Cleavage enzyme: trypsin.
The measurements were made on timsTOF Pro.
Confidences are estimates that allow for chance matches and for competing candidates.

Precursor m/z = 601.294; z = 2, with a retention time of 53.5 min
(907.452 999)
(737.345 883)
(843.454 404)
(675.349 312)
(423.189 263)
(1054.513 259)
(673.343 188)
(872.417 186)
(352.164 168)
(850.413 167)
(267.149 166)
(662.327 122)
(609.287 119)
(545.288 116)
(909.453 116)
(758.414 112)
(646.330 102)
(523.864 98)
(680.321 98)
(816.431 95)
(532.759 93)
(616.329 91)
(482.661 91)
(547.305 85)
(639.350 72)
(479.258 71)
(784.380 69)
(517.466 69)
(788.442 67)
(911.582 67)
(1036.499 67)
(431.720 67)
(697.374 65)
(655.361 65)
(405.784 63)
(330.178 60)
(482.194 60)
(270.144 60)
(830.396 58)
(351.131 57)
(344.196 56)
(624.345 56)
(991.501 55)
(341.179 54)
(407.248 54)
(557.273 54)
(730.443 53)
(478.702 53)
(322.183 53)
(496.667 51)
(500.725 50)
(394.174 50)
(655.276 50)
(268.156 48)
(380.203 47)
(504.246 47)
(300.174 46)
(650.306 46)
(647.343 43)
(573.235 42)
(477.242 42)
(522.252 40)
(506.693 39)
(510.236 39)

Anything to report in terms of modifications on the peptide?
Yes. To report: oxidation on M9.

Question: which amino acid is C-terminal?
K = lysine.

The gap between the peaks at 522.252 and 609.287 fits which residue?
Gap: 87.035 | Match: serine (S) | Residue mass: 87.032

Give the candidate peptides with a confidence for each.
FFGLGASVM(ox)EK
Reliability: 99%

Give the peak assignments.
267.15: a2 | 352.16: b3 | 423.19: y3 | 504.25: y4-H2O | 522.25: y4 | 545.29: y5-CH4SO | 609.29: y5 | 616.33: y6-CH4SO | 662.33: b7-H2O | 673.34: y7-CH4SO | 680.32: y6 | 737.35: y7 | 843.45: y9-CH4SO | 850.41: y8 | 907.45: y9 | 1036.50: y10-H2O | 1054.51: y10

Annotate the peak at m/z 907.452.
The identity of the m/z 907.452 peak is y9: the last 9 residues (GLGASVMEK), charge 1+.

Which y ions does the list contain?
y3, y4, y5, y6, y7, y8, y9 and y10.

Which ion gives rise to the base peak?
m/z 907.452 = y9; the last 9 residues (GLGASVMEK), charge 1+.